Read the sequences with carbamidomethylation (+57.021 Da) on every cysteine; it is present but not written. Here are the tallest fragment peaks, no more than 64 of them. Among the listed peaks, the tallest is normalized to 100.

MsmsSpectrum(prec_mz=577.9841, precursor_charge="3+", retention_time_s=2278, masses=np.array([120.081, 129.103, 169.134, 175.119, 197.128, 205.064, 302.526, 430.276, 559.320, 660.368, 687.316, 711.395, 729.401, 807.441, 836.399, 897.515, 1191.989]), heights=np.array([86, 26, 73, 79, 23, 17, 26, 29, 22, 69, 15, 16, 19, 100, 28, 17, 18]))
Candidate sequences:
  RKVEESPVFTELAAR (confidence 90%)
Calculated monoisotopic mass: 1730.9315 Da; Neutral mass: 1730.930 Da; Stretches of unproven order: R1-V8, L12-A14
Peak labels:
120.081 imm(F)
169.134 internal PV-CO
175.119 y1
197.128 internal PV
430.276 y4
559.320 y5
660.368 y6
807.441 y7

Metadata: In terms of species, the sample is from Microbacterium sp. Sample details: strain: HG3. Proteolysis: trypsin. Recorded on Q Exactive HF.